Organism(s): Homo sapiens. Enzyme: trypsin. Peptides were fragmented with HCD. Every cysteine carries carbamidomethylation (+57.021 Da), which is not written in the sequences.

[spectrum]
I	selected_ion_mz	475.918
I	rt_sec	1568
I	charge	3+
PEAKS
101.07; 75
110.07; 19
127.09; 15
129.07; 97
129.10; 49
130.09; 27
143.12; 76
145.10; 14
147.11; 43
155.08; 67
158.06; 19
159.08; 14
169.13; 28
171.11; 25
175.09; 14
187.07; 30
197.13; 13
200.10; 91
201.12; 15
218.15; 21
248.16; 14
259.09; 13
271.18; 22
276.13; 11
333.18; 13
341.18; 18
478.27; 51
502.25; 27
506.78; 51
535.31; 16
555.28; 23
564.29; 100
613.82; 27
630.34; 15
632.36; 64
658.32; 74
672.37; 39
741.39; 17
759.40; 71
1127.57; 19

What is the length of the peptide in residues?
Residues: 15.

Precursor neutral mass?
Result 1424.732 Da; calc: (m/z − 1.00728) × 3.

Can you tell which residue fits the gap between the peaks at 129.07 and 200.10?
The separation is 71.03, consistent with alanine (A) at residue mass 71.04.

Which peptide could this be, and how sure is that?
#1 GAAVN[+0.9840]GPVSHSSLTK (confidence 99%)

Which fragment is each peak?
a2 = 101.07 | imm(H) = 110.07 | GP-CO internal = 127.09 | b2 = 129.07 | y1-H2O = 129.10 | y1-NH3 = 130.09 | AV-CO internal = 143.12 | y1 = 147.11 | GP internal = 155.08 | PV-CO internal = 169.13 | AV internal = 171.11 | PV internal = 197.13 | b3 = 200.10 | SL internal = 201.12 | y2 = 248.16 | GPVS internal = 341.18 | y9^2 = 478.27 | y10^2 = 506.78 | y5 = 535.31 | y11-H2O^2 = 555.28 | y11^2 = 564.29 | y12^2 = 613.82 | y6 = 672.37 | y7-H2O = 741.39 | y7 = 759.40 | y11 = 1127.57

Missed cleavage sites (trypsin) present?
No site was missed.

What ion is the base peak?
The peak at m/z 564.29 comes from y11^2, that is, the last 11 residues (NGPVSHSSLTK), charge 2+.